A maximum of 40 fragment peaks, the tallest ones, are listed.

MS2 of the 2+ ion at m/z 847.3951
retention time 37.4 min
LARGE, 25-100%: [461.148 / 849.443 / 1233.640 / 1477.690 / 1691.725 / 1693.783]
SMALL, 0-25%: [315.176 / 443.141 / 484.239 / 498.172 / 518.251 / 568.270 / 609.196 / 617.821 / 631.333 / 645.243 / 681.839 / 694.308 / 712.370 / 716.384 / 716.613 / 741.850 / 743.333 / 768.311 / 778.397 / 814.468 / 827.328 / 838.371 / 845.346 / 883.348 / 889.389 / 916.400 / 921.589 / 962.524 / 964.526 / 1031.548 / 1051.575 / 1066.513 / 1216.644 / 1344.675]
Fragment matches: 443.14 is b4-H2O; 461.15 is b4; 518.25 is y4; 631.33 is y5; 645.24 is b6; 681.84 is y12^2+; 778.40 is y6; 827.33 is b8-H2O; 845.35 is b8; 849.44 is y7; 916.40 is b9; 962.52 is y8; 1031.55 is y9-H2O; 1216.64 is y11-NH3; 1233.64 is y11; 1344.68 is y12-H2O; 1477.69 is y13; 1693.78 is prec
Rank 1: SEDEPSSLAFLLDDR (prob. 99%)
Chemical formula: C72H112N18O29
Calculated monoisotopic mass: 1692.7843 Da
Precursor mass error: -5.1 ppm
Intensity explained: 66%
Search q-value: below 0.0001
Organism: Periconia digitata
Neutral mass: 1692.776 Da
Order taken from the database: S1-E2, P5-S6, L12-R15

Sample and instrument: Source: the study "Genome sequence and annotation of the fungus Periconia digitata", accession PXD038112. Derived from Periconia digitata. The sample: strain: Y3 (CNCM I-4278); material: mycelium. Proteolytic enzyme: trypsin. The data come from timsTOF Pro.